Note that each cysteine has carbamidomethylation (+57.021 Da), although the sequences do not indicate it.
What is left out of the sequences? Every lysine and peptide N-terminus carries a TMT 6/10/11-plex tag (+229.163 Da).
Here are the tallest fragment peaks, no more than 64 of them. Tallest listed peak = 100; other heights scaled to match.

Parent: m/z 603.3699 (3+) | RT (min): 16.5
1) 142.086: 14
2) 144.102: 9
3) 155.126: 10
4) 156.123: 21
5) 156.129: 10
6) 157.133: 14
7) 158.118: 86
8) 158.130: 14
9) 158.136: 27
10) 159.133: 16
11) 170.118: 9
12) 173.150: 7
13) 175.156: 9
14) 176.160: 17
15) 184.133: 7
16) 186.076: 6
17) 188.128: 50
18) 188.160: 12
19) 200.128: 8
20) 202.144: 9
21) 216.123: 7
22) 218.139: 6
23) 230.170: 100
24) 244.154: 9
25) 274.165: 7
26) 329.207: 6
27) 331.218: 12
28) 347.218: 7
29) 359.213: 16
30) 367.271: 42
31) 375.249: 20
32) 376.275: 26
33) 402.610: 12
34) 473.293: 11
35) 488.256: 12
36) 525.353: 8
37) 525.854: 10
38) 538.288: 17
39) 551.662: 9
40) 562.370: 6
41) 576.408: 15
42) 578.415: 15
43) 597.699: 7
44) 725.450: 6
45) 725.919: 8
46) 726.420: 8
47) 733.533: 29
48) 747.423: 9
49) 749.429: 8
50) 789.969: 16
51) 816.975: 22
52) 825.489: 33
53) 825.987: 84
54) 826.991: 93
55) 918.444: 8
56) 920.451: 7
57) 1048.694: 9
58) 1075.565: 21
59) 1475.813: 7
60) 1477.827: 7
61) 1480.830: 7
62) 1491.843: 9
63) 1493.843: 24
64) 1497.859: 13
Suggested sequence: EEDKDKK
Estimated probability: 80%
Close rivals: none found
Precursor neutral mass: 1807.088 Da
Fragment matches: 230.170: tag ion, 331.218: a1+, 359.213: b1+, 367.271: y2++, 376.275: y1+, 402.610: y4+++, 488.256: b2+, 538.288: b5++, 597.699: precursor-NH3+++, 725.450: y6++, 733.533: y2+, 1075.565: b5+

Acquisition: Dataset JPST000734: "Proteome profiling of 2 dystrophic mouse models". The sample was taken from Mus musculus. The sample: strain: C57BL/6 background; material: tibialis anterior muscle; health: mixed: healthy and Duchenne muscular dystrophy models; multiplexed genotypes: wild type, mdx, mdx52 (3 mice each); fraction: IEF fraction 71. Enzymatic digestion was performed using trypsin. Fragment spectra were generated by HCD and measured on Q Exactive.